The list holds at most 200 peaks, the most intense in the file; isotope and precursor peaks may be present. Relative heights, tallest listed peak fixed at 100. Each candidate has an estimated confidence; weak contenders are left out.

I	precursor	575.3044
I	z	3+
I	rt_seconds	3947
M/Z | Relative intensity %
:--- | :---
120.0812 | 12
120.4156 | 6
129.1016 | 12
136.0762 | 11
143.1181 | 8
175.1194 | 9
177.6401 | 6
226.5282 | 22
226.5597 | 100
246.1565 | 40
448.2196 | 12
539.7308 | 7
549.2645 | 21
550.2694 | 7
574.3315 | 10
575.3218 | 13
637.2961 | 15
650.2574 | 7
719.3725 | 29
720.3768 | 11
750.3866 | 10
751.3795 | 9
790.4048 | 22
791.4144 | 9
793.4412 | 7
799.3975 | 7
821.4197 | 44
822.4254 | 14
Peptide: IDDHVGIAIAGLTSDAR
Est. probability: 0.99
Modifications: none; Formula: C73H122N22O26; Precursor error: +0.8 ppm; Backbone bonds with an ion: 9 of 16; Source protein: Proteasome subunit alpha type (FOMPIDRAFT_161374, S8F277); Stretches of unproven order: I1-G6, G11-L12, S14-D15
Fragment matches: y1 +R (175.12), y2 +A (246.16), y4 +SD (448.22), y5 +T (549.26), y7 +GL (719.37), y8 +A (790.40), b6 (637.30), b7 +I (750.39), b8 +A (821.42), y5 isotope (550.27), y7 isotope (720.38), y8 isotope (791.41), b8 isotope (822.43)

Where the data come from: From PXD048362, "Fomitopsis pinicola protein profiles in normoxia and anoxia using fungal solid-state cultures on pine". Source species: Fomitopsis pinicola. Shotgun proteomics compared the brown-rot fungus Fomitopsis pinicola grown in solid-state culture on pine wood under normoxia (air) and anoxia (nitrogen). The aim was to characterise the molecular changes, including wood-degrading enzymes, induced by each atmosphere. Enzyme: trypsin. The data come from Orbitrap Exploris 480.